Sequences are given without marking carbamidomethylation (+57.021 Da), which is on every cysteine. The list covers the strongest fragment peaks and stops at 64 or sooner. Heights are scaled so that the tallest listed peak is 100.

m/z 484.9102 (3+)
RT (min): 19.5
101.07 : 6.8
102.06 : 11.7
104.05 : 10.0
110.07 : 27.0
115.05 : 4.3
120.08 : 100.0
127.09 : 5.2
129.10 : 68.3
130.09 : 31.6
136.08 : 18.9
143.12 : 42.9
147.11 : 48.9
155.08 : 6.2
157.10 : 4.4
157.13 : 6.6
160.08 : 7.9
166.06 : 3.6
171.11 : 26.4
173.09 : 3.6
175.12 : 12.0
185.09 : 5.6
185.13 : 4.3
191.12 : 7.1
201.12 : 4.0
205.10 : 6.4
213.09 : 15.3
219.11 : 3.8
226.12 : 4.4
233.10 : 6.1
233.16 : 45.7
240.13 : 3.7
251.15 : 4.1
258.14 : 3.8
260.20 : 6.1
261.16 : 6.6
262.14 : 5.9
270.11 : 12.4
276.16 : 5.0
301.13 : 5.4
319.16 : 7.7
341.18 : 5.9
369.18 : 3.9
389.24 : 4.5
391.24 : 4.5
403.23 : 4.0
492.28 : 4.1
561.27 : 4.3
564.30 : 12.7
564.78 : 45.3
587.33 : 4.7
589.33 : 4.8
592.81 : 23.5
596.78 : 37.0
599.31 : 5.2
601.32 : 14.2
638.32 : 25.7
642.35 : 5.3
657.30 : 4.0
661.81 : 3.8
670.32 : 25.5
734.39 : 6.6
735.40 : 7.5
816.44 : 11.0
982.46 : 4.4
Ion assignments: 147.11 [y1 +K] | 262.14 [y2 +D] | 319.16 [y3 +G] | 561.27 [y9 2+] | 596.78 [y10 2+ +A] | 670.32 [y11 2+ +F] | 261.16 [b2 +LF] | 129.10 [y1-H2O] | 130.09 [y1-NH3] | 564.78 [y10-CH4SO 2+] | 638.32 [y11-CH4SO 2+] | 661.81 [y11-NH3 2+] | 233.16 [a2] | 101.07 [Imm-Q] | 102.06 [Imm-E] | 104.05 [Imm-M] | 120.08 [Imm-F]
Candidates:
#1 LFAERLEM(ox)QGDK - 99%
Modifications: oxidation on M8 | Molecular formula: C62H101N17O21S | Precursor mass error: +0.6 ppm | Explained intensity: 55% | Cleavages seen: 6 of 11 | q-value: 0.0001 | Protein: HTH-type transcriptional regulator LuxT (luxT, B6ERN7) | Protein's organism: Aliivibrio salmonicida | Observed mass: 1451.709 Da

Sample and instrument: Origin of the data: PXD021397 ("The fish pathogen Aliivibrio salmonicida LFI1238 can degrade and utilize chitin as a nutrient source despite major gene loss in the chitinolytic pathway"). The sample was obtained from Aliivibrio salmonicida LFI1238. Sample details: strain: LFI1238; medium: minimal medium with 1% beta-chitin as sole carbon source; time: mid-exponential phase. Proteins were cut into peptides with trypsin. Fragmentation by HCD; spectra measured on Q Exactive.